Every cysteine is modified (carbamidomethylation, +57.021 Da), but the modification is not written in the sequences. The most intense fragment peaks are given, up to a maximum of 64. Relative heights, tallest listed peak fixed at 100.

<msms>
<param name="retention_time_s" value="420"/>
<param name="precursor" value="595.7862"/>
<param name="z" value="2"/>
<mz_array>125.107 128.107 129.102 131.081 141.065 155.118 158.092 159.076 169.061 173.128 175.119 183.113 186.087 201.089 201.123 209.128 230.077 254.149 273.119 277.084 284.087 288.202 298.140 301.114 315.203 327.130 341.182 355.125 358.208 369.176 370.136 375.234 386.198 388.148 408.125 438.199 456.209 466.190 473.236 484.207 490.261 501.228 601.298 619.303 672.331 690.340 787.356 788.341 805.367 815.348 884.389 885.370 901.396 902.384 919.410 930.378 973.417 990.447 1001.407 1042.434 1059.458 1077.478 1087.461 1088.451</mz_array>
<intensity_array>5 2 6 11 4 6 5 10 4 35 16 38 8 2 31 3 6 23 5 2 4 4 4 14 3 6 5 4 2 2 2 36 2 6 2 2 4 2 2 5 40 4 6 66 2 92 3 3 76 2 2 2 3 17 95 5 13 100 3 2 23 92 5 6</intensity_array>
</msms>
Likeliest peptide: LSANDAEDSLR
Match probability: 99%
Modified residues: none
Elemental formula: C47H79N15O21
Calculated mass: 1189.5575 Da
Mass error: +0.3 ppm
Intensity explained: 88%
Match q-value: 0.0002
Neutral mass: 1189.558 Da
Assignments: 131.08 internal-SA-28; 141.07 internal-SA-18; 158.09 y1-17; 159.08 internal-SA; 173.13 a2; 175.12 y1; 183.11 b2-18; 186.09 internal-AN; 201.09 internal-AE; 201.12 b2; 230.08 internal-ND; 254.15 b3-18; 273.12 internal-SAN; 288.20 y2; 301.11 internal-AND; 358.21 y3-17; 369.18 b4-17; 375.23 y3; 386.20 b4; 388.15 internal-SAND; 473.24 y4-17; 484.21 b5-17; 490.26 y4; 501.23 b5; 601.30 y5-18; 619.30 y5; 672.33 y6-18; 690.34 y6; 787.36 y7-18; 788.34 y7-17; 805.37 y7; 901.40 y8-18; 902.38 y8-17; 919.41 y8; 973.42 y9-17; 990.45 y9; 1077.48 y10

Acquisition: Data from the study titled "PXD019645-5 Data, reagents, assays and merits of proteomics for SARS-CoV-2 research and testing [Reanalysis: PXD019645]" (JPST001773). Digestion of the proteins employed trypsin. Acquisition was done on Orbitrap Fusion Lumos.